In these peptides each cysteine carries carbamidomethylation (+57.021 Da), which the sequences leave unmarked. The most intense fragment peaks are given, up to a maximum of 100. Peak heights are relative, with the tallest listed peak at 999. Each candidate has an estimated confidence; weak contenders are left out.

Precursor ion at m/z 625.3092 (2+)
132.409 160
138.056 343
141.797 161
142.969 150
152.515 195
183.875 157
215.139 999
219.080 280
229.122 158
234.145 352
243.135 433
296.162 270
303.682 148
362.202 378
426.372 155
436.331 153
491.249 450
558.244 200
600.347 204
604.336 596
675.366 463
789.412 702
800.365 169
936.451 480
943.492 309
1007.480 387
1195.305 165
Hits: {"ELAM[+15.9949]NALEQSK": 0.99}
Modified residues: oxidation on M4
Molecular formula: C51H88N14O20S
Theoretical neutral mass: 1248.6020 Da
Precursor mass error: +1.5 ppm
Intensity explained: 71%
Bonds covered: 8 of 10
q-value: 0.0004
Measured neutral mass: 1248.604 Da
Residues the ladder does not order: E1-L2, S10-K11
Peak identities:
- y(2), 234.145
- y(3), 362.202
- y(4), 491.249
- y(5), 604.336
- y(6), 675.366
- y(7), 789.412
- y(8), 936.451
- y(9), 1007.480
- b(2), 243.135
- y(9)-CH4SO, 943.492
- b(3)-H2O, 296.162
- a(2), 215.139
- int AM[+15.9949], 219.080

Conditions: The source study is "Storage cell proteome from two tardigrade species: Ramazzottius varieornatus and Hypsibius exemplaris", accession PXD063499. The study's record names Ramazzottius varieornatus and Hypsibius exemplaris. The sample: material: storage cells; treatment: starved 48 h. The digest was prepared with trypsin. The mass spectrometer used was Orbitrap Exploris 480, with HCD as the fragmentation method.